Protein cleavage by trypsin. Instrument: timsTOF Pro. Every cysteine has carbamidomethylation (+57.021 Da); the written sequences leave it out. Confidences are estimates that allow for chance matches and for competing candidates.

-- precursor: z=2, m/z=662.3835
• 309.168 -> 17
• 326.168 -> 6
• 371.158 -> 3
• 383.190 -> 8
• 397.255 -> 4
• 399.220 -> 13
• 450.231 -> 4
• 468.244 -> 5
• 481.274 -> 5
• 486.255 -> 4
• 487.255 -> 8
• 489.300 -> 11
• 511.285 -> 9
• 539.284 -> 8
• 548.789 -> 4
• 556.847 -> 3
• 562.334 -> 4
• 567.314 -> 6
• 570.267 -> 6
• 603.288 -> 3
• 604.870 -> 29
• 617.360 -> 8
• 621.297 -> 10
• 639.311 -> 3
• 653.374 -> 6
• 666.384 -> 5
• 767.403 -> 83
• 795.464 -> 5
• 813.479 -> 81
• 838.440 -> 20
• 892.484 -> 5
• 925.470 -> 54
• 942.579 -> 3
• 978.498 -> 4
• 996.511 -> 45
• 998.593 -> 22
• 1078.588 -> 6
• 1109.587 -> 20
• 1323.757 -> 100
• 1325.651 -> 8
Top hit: DPLGKPVQGVSVK
Assignment confidence: secure
PTMs: none; Calculated mass: 1322.7558 Da; Precursor error: -2.5 ppm; Explained intensity: 46%; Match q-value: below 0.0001; Precursor neutral mass: 1322.752 Da; Residues whose order the peaks leave open: P2-L3, P6-V7, V10-S11, V12-K13
Assigned peaks:
489.300 → y5
617.360 → y6
813.479 → y8
998.593 → y10
604.870 → y12++
326.168 → b3
383.190 → b4
511.285 → b5
892.484 → b9
1078.588 → b11
795.464 → y8-H2O
653.374 → prec-H2O++
1323.757 → prec
481.274 → int PVQGV